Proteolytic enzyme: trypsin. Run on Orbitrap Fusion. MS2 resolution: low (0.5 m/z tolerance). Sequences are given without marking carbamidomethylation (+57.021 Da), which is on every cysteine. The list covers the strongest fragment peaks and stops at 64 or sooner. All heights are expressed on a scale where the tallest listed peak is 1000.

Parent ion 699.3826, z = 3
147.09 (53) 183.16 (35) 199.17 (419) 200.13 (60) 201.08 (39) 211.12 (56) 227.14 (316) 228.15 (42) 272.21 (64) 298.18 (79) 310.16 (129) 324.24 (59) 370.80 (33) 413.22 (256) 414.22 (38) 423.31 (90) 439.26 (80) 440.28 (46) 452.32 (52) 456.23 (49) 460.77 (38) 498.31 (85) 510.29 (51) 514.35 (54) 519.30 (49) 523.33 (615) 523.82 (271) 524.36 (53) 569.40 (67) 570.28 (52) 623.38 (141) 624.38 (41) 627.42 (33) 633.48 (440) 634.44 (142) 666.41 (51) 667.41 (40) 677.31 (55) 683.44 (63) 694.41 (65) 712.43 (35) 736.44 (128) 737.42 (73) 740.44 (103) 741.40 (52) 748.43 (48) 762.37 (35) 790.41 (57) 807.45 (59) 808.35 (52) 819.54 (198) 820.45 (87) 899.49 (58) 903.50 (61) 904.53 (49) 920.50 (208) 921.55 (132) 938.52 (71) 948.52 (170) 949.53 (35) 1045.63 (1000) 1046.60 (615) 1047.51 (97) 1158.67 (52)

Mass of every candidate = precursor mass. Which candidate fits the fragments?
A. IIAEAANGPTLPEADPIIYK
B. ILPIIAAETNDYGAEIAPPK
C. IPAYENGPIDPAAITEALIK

The peptide is IIAEAANGPTLPEADPIIYK (A).

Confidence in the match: very strong, 99%
Annotation:
- 147.09: y1
- 310.16: y2
- 423.31: y3
- 633.48: y5
- 748.43: y6
- 819.54: y7
- 948.52: y8
- 1045.63: y9
- 523.33: y9++
- 1158.67: y10
- 227.14: b2
- 298.18: b3
- 498.31: b5
- 569.40: b6
- 683.44: b7
- 740.44: b8
- 938.52: b10
- 519.30: y4-NH3
- 920.50: b10-H2O
- 460.77: b10-H2O++
- 199.17: a2
- 712.43: a8
- 634.44: y5 M+1
- 741.40: b8 M+1
- 921.55: b10-H2O M+1
- 949.53: y8 M+1
- 1046.60: y9 M+1